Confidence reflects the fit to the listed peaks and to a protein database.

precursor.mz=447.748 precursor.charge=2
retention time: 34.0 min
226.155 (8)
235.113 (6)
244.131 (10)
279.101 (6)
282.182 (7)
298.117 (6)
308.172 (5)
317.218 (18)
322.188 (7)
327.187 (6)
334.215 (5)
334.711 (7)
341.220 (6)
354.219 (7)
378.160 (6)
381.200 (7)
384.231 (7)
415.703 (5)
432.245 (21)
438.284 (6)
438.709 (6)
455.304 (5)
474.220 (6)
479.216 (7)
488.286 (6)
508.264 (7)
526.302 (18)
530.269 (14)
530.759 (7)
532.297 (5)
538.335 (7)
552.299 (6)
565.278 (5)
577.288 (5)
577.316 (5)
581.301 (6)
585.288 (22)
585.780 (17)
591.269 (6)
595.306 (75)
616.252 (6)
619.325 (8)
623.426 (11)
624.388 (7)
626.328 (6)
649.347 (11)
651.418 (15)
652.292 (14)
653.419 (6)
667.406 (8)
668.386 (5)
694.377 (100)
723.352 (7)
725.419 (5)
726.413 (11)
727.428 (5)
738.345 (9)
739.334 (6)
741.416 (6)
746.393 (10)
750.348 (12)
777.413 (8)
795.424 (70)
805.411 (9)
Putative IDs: {"VTVYDLGK": "99%"}
Mods: none
Formula: C41H67N9O13
Theoretical neutral mass: 893.4858 Da
Intensity explained: 41%
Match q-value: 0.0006
Neutral mass: 893.481 Da
Matched peaks:
226.155 (8) none
235.113 (6) none
244.131 (10) none
279.101 (6) none
282.182 (7) b3-H2O
298.117 (6) none
308.172 (5) none
317.218 (18) y3
322.188 (7) none
327.187 (6) none
334.215 (5) none
334.711 (7) none
341.220 (6) none
354.219 (7) none
378.160 (6) none
381.200 (7) none
384.231 (7) none
415.703 (5) none
432.245 (21) y4
438.284 (6) none
438.709 (6) none
455.304 (5) none
474.220 (6) none
479.216 (7) int(TVYD)
488.286 (6) none
508.264 (7) none
526.302 (18) none
530.269 (14) none
530.759 (7) none
532.297 (5) none
538.335 (7) none
552.299 (6) none
565.278 (5) none
577.288 (5) none
577.316 (5) none
581.301 (6) none
585.288 (22) none
585.780 (17) none
591.269 (6) none
595.306 (75) y5
616.252 (6) none
619.325 (8) none
623.426 (11) none
624.388 (7) none
626.328 (6) none
649.347 (11) none
651.418 (15) none
652.292 (14) none
653.419 (6) none
667.406 (8) none
668.386 (5) none
694.377 (100) y6
723.352 (7) none
725.419 (5) none
726.413 (11) none
727.428 (5) none
738.345 (9) none
739.334 (6) none
741.416 (6) none
746.393 (10) none
750.348 (12) none
777.413 (8) y7-H2O
795.424 (70) y7
805.411 (9) none

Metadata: Organism of origin: Phocaeicola dorei CL02T00C15. The study asks how Bacteroides species change Clostridioides difficile toxin expression in mixed biofilms. Proteomics compares Phocaeicola (Bacteroides) dorei biofilms grown alone with biofilms co-cultured with C. difficile, three biological replicates each. Biofilms in SAB+ medium under anaerobic conditions; tryptic digestion; label-free nanoLC (C18 PepSep) coupled to timsTOF Pro in DDA-PASEF mode. Conditions of this sample: strain: CL02T00C15; medium: SAB+ broth. Proteins were proteolysed with trypsin. Acquired on timsTOF Pro.